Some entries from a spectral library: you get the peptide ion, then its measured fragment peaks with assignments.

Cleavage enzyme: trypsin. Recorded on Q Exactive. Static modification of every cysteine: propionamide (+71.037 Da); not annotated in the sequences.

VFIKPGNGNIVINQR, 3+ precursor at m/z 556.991
530.305   1.00 <y_4+>,
629.378   0.86 <y_5+>,
136.076   0.56,
120.081   0.52 <imm(F)>,
219.149   0.50 <a_2+>,
129.103   0.46,
247.144   0.35 <b_2+>,
417.220   0.35 <y_3+>,
785.395   0.32,
927.506   0.26 <b_9+>,
175.119   0.23 <y_1+>,
1181.641   0.22 <y_11+>,
299.139   0.20,
229.155   0.19,
591.325   0.19 <y_11++>,
681.369   0.17,
742.460   0.17 <y_6+>,
440.189   0.16 <int PGNGN>,
743.447   0.15,
201.124   0.13,
400.195   0.11 <y_3-NH3+>,
655.371   0.11 <y_12++>,
568.282   0.11,
101.072   0.09 <imm(Q)>,
185.165   0.09 <int IV-CO>,
948.463   0.09,
664.336   0.08,
910.481   0.08 <b_9-NH3+>,
242.187   0.08 <int IK>,
110.072   0.08,
173.129   0.08,
1164.611   0.08 <y_11-NH3+>,
646.857   0.07 <y_12-NH3++>,
582.813   0.07 <y_11-NH3++>,
286.150   0.07 <y_2-NH3+>,
813.460   0.07 <b_8+>,
423.161   0.07,
553.271   0.06 <int PGNGNI>,
303.178   0.06 <y_2+>,
269.123   0.06 <int PGN>,
886.489   0.06,
636.346   0.06,
383.166   0.05,
551.255   0.05,
752.439   0.05,
213.160   0.05 <int IV>,
513.279   0.05 <y_4-NH3+>,
228.134   0.05 <int NI>,
913.528   0.05 <y_8+>,
384.156   0.05,
218.573   0.05,
749.434   0.05,
672.406   0.05,
327.134   0.05,
701.409   0.05,
233.164   0.05,
158.093   0.05 <y_1-NH3+>,
508.250   0.05,
631.377   0.05,
1084.582   0.05 <y_10+>,
218.545   0.04,
547.307   0.04,
498.290   0.04,
525.279   0.04
Match probability: 0.99

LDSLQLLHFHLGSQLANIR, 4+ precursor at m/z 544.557
858.480   1.00 <y_8+>,
201.123   0.91 <a_2+>,
173.129   0.84,
473.284   0.84 <y_4+>,
300.156   0.57,
110.072   0.55 <imm(H)>,
229.118   0.54 <b_2+>,
971.565   0.50 <y_9+>,
586.367   0.50 <y_5+>,
183.113   0.47,
1108.629   0.47 <y_10+>,
101.071   0.47 <imm(Q)>,
865.483   0.42 <y_15-NH3++>,
175.119   0.38 <y_1+>,
696.880   0.37 <y_12++>,
402.246   0.36 <y_3+>,
217.137   0.36,
809.966   0.36 <y_14++>,
285.135   0.34 <int HF>,
298.140   0.34 <b_3-H2O+>,
245.133   0.28,
136.076   0.27,
242.150   0.27 <int LQ>,
801.460   0.26 <y_7+>,
753.922   0.25 <y_13++ iso1>,
120.081   0.24 <imm(F)>,
753.424   0.23 <y_13++>,
431.198   0.23,
329.183   0.22 <int SLQ>,
1255.702   0.21 <y_11+>,
251.150   0.21 <int LH>,
398.218   0.19 <int LHF>,
577.331   0.18,
628.346   0.18 <y_11++>,
714.430   0.17 <y_6+>,
364.233   0.17 <int LLH>,
257.140   0.17 <int HF-CO>,
159.091   0.17,
890.504   0.17,
203.067   0.16 <int DS>,
231.098   0.16,
316.147   0.16,
130.065   0.15,
554.815   0.15 <y_10++>,
157.134   0.14 <int LA-CO>,
129.066   0.14,
404.185   0.14,
288.203   0.14 <y_2+>,
873.999   0.13 <y_15++>,
270.145   0.13,
444.209   0.12 <int DSLQ>,
475.276   0.12,
171.113   0.11 <int LG>,
175.072   0.11 <int DS-CO>,
197.129   0.11,
648.360   0.11,
872.492   0.11,
426.205   0.11,
864.990   0.10 <y_15-H2O++>,
688.374   0.10,
841.456   0.10 <y_8-NH3+>,
931.035   0.10,
185.129   0.10 <int LA>,
143.118   0.10 <int LG-CO>
Match probability: 0.99

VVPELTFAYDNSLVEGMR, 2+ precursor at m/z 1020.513
227.103   1.00 <int PE>,
340.187   0.58 <int PEL>,
1254.581   0.56 <y_11+>,
1183.542   0.55 <y_10+>,
1401.649   0.44 <y_12+>,
1502.697   0.38 <y_13+>,
905.453   0.31 <y_8+>,
423.224   0.29,
199.108   0.29 <int PE-CO>,
363.181   0.21 <y_3+>,
441.235   0.19 <int PELT>,
171.149   0.18 <a_2+>,
175.119   0.16 <y_1+>,
492.224   0.15 <y_4+>,
301.151   0.14,
1615.786   0.14 <y_14+>,
120.081   0.10 <imm(F)>,
570.296   0.10,
136.076   0.10 <imm(Y)>,
659.341   0.09 <int PELTFA>,
1841.884   0.09 <y_16+>,
591.293   0.09 <y_5+>,
791.410   0.08 <y_7+>,
588.307   0.08 <int PELTF>,
326.172   0.07 <int VPE>,
921.443   0.07 <y_16++>,
215.139   0.07 <int LT>,
110.072   0.07,
169.097   0.07,
199.143   0.07 <b_2+>,
439.258   0.06 <int VPEL>,
912.443   0.06 <y_16-H2O++>,
212.104   0.05,
704.382   0.05 <y_6+>,
560.312   0.05,
312.192   0.05,
1479.671   0.05,
641.333   0.05,
542.296   0.05,
283.140   0.04,
101.072   0.04,
344.199   0.04,
320.161   0.04 <int TFA>,
159.091   0.04,
129.102   0.04,
631.342   0.04,
244.130   0.04,
249.123   0.04 <int TF>,
1293.585   0.04,
258.109   0.04,
197.128   0.04 <int VP>,
1292.592   0.04,
201.123   0.04 <int SL>,
474.227   0.03,
1106.491   0.03,
328.150   0.03,
147.113   0.03,
1003.460   0.03 <y_9-NH3+>,
243.134   0.03 <int EL>,
888.440   0.03,
1478.670   0.03,
448.220   0.03,
1745.834   0.03,
221.128   0.03 <int TF-CO>
Match probability: 0.99

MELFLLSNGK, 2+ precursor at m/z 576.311
261.091   1.00 <b_2+>,
233.096   0.74 <a_2+>,
405.209   0.49 <y_4+>,
518.294   0.41 <y_5+>,
120.081   0.41 <imm(F)>,
104.053   0.38 <imm(M)>,
631.378   0.38 <y_6+>,
778.447   0.34 <y_7+>,
188.074   0.34,
261.159   0.26 <int LF>,
891.531   0.25 <y_8+>,
374.175   0.24 <b_3+>,
136.076   0.22,
233.165   0.21 <int LF-CO>,
318.177   0.19 <y_3+>,
204.135   0.17 <y_2+>,
374.244   0.14 <int LFL>,
129.102   0.14 <y_1-H2O+>,
159.092   0.13,
143.118   0.13,
388.183   0.12 <y_4-NH3+>,
521.812   0.11,
147.113   0.10 <y_1+>,
175.119   0.10,
110.072   0.09,
170.063   0.09,
301.152   0.09 <y_3-NH3+>,
1020.574   0.09 <y_9+>,
283.143   0.08,
215.139   0.08 <int EL-CO>,
171.113   0.07,
390.202   0.07 <int ELF>,
501.264   0.06 <y_5-NH3+>,
257.128   0.06,
227.175   0.06 <int LL>,
243.133   0.06 <int EL>,
185.165   0.06,
130.087   0.06 <y_1-NH3+>,
218.194   0.06,
183.149   0.06,
199.181   0.06 <int LL-CO>,
300.156   0.05,
664.380   0.05,
372.191   0.05 <int LSNG>,
614.354   0.05 <y_6-NH3+>,
102.056   0.05 <imm(E)>,
101.072   0.05,
725.465   0.05,
244.065   0.04,
416.262   0.04,
275.173   0.04,
159.076   0.04,
387.200   0.04 <y_4-H2O+>,
187.072   0.04,
130.065   0.04,
197.129   0.04,
186.124   0.04 <y_2-H2O+>,
500.283   0.04 <y_5-H2O+>,
157.134   0.04,
370.174   0.04,
201.124   0.04 <int LS>,
215.086   0.04,
198.059   0.04,
132.081   0.04
Match probability: 0.99

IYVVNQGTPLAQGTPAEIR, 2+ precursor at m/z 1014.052
1152.640   1.00 <y_11+>,
277.155   0.64 <b_2+>,
1310.708   0.42 <y_13+>,
585.337   0.35 <y_5+>,
376.224   0.34 <b_3+>,
950.485   0.31,
1552.813   0.25 <y_15+>,
249.160   0.24 <a_2+>,
743.408   0.23 <y_7+>,
942.501   0.21 <y_9+>,
871.468   0.18 <y_8+>,
288.204   0.14 <y_2+>,
1438.767   0.14 <y_14+>,
175.119   0.13 <y_1+>,
136.076   0.12 <imm(Y)>,
243.109   0.11 <int NQ>,
159.092   0.11,
1253.686   0.11 <y_12+>,
1651.880   0.08 <y_16+>,
263.139   0.07 <int YV>,
608.255   0.07,
1357.705   0.06,
568.314   0.06 <y_5-NH3+>,
294.149   0.06,
1292.706   0.06 <y_13-H2O+>,
576.824   0.05 <y_11++>,
401.177   0.05 <int NQGT>,
342.178   0.05 <int VNQ>,
854.438   0.05 <y_8-NH3+>,
570.299   0.05,
110.072   0.05,
1535.794   0.05 <y_15-NH3+>,
1421.747   0.05 <y_14-NH3+>,
589.340   0.05 <b_5+>,
475.293   0.05 <b_4+>,
858.447   0.05,
1135.625   0.04,
717.404   0.04,
313.188   0.04 <int VVN>,
171.150   0.04,
1055.600   0.04,
874.074   0.04,
686.391   0.04 <y_6+>,
214.119   0.04 <int VN>,
228.135   0.04,
996.485   0.04,
362.208   0.04 <int YVV>,
407.232   0.04,
618.327   0.03,
700.361   0.03,
721.337   0.03,
410.241   0.03 <int PLAQ>,
331.201   0.03,
101.072   0.03 <imm(Q)>,
1422.722   0.03,
572.308   0.03 <b_5-NH3+>,
389.184   0.03,
490.266   0.03,
1168.582   0.03,
445.195   0.03,
383.167   0.03,
130.065   0.03,
601.297   0.03,
1534.783   0.03
Match probability: 0.99